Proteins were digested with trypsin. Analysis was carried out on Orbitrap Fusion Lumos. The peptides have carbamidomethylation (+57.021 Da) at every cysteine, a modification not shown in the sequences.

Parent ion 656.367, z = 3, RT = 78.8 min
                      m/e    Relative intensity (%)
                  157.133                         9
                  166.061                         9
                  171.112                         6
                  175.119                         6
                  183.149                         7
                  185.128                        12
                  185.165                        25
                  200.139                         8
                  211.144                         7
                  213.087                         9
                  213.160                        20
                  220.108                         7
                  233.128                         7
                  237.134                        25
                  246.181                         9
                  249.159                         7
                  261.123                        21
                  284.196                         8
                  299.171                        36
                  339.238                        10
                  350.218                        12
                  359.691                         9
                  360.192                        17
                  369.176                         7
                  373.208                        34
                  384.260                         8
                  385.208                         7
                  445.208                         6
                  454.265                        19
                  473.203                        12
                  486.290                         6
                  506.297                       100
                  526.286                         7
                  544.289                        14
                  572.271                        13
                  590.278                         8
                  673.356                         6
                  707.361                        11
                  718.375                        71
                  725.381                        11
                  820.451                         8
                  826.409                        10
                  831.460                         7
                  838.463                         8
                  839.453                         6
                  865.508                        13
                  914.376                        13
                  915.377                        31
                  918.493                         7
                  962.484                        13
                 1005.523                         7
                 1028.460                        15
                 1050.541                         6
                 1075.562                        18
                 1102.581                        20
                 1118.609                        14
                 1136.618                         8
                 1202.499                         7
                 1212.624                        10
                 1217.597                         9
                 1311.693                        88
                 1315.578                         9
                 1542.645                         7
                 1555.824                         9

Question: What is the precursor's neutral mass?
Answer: The expression (m/z − 1.00728) × 3 evaluates to 1966.079 Da.

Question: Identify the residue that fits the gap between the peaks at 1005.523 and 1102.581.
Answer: A residue mass of 97.053, that of proline (P), matches the observed gap of 97.058.

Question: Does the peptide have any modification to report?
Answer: No, there is none to report.

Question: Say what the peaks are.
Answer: {"246.181": "y2", "506.297": "y4", "718.375": "y6", "359.691": "y6^2+", "831.460": "y7", "918.493": "y8", "1005.523": "y9", "1102.581": "y10", "1217.597": "y11", "673.356": "y12^2+", "1555.824": "y14", "185.128": "b2", "299.171": "b3", "865.508": "b8", "1136.618": "b11", "1118.609": "b11-H2O", "157.133": "a2", "339.238": "internal PLK", "360.192": "internal PYV", "385.208": "internal PSSI", "454.265": "internal PLKD", "473.203": "internal PDPY", "572.271": "internal PDPYV"}

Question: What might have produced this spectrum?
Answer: IANLPLKDPSSIPDPYVK (firm)
Apparently also in the isolation window: VHLFDVDIPEK (2+, m/z 656.35): b2 237.134, b3 350.218, y3 373.208, y4 486.290, b7 826.409, y8 962.484, y9 1075.562, y10 1212.624